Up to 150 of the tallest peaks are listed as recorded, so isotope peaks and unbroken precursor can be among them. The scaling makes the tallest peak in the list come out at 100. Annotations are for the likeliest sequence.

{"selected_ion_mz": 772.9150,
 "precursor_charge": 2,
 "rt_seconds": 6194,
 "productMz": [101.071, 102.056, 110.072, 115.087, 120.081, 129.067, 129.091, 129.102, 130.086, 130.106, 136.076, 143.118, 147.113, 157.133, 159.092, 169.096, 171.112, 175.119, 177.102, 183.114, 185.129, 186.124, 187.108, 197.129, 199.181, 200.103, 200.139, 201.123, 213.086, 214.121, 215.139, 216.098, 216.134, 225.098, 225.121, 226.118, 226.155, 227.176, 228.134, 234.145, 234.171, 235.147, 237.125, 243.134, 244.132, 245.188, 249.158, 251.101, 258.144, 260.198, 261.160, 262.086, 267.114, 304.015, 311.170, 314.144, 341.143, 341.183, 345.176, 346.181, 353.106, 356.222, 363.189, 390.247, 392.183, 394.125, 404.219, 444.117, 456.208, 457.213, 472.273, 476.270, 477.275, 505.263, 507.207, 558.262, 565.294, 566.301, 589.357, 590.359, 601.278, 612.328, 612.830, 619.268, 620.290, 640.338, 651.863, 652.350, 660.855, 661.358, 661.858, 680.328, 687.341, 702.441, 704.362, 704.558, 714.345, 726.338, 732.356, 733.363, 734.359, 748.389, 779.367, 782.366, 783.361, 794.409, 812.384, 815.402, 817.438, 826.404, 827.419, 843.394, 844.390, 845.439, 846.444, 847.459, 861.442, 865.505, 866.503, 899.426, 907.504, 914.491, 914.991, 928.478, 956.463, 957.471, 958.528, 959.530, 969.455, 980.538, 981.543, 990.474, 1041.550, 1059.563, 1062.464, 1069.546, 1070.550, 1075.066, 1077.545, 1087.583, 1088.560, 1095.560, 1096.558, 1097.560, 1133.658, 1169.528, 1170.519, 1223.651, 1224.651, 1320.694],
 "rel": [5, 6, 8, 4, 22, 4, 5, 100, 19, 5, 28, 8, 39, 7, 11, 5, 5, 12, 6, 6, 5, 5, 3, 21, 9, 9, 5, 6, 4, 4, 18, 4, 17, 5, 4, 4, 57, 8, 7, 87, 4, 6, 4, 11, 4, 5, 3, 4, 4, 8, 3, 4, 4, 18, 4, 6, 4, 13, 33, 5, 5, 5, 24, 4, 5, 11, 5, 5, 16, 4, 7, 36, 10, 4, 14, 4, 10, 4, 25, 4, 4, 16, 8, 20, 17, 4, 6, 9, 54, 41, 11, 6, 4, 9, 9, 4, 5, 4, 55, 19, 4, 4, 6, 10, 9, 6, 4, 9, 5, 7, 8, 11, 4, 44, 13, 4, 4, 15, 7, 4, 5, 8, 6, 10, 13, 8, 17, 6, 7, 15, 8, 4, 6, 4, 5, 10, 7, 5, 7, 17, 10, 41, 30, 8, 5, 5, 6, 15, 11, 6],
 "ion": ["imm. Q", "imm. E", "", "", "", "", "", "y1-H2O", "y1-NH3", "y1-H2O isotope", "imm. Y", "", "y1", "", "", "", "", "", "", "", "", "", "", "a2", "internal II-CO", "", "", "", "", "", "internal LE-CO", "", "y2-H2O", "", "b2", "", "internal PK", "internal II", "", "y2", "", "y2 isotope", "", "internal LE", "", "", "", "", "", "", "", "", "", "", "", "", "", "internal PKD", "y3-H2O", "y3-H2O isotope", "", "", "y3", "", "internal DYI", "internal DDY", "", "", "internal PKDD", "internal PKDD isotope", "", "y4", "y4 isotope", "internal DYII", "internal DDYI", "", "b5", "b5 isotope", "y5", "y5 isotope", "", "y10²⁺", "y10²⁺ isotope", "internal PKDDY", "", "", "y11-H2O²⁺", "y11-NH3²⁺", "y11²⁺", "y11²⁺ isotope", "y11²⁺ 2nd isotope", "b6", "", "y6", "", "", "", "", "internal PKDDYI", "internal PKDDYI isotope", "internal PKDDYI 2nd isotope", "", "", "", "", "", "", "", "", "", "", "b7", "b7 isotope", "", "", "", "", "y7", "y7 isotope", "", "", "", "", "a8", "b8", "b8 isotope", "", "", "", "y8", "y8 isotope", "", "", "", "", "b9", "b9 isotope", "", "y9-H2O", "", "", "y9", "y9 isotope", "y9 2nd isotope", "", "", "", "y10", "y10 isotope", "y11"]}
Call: [-17.0265]-QIPKDDYIILESK
How sure: 99%
Not ruled out: -
Elemental formula: C71H113N15O23; Bond coverage: 11 of 12; Protein match: Disulphide isomerase (HCBAA847_2339, A0AAI8QI83); Residues: 118-130; Measured neutral mass: 1543.815 Da; Stretches of unproven order: Q1-I2

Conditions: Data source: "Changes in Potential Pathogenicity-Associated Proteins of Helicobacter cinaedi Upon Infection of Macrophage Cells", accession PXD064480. The sample was prepared from Helicobacter cinaedi CCUG 18818 = ATCC BAA-847. The sample: strain: ATCC BAA-847. Cleaved with trypsin. The peptides were measured on Q Exactive HF.